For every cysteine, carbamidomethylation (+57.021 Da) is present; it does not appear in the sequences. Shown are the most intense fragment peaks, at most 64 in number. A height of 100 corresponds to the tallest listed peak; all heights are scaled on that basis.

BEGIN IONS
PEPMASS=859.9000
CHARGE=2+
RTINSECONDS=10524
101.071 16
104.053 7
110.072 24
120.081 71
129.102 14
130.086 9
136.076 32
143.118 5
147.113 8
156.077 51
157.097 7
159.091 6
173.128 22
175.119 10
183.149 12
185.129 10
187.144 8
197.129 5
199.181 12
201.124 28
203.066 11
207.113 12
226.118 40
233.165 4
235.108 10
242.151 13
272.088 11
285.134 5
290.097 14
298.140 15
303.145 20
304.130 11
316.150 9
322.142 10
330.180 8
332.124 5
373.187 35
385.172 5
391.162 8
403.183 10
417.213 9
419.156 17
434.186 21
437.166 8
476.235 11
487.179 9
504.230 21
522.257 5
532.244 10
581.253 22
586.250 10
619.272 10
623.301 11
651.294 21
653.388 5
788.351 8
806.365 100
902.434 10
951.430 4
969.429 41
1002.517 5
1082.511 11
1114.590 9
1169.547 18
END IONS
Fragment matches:
y1 +H: 156.077
y2 +F: 303.145
y3 +M: 434.186
y4 +F: 581.253
y6 +PQ: 806.365
y7 +Y: 969.429
y8 +L: 1082.511
y9 +S: 1169.547
b2 +LS: 201.124
b3 +D: 316.150
b4 +S: 403.183
y2-H2O: 285.134
b3-H2O: 298.140
b4-H2O: 385.172
b5-H2O: 532.244
b6-H2O: 619.272
a2: 173.128
int. SD: 203.066
int. SF-CO: 207.113
int. PQ: 226.118
int. SF: 235.108
int. SDS-H2O: 272.088
int. SDS: 290.097
int. SFS-H2O: 304.130
int. SFS: 322.142
int. PQF: 373.187
int. SDSF: 437.166
int. PQFM: 504.230
int. PQFMF: 651.294
imm Q: 101.071
imm M: 104.053
imm H: 110.072
imm F: 120.081
imm Y: 136.076
ID: LSDSFSLYPQFMFH [high, 99%]
Mods: none
Molecular formula: C82H111N17O22S
Matched intensity: 74%
Backbone bonds with an ion: 11 of 13
From protein: Protein transport protein Sec23B (SEC23B, Q15437)
Position in protein: 572-585
Observed mass: 1717.785 Da
Stretches of unproven order: L1-S2, P9-Q10

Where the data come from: Sample source (organism): Homo sapiens. Conditions of this sample: material: prostate tissue, FFPE radical prostatectomy; method: Super-SILAC spike-in standard, Q Exactive; extract: whole cell protein extract, FASP digest, SAX fractionation. For these spectra the fragmentation method was HCD.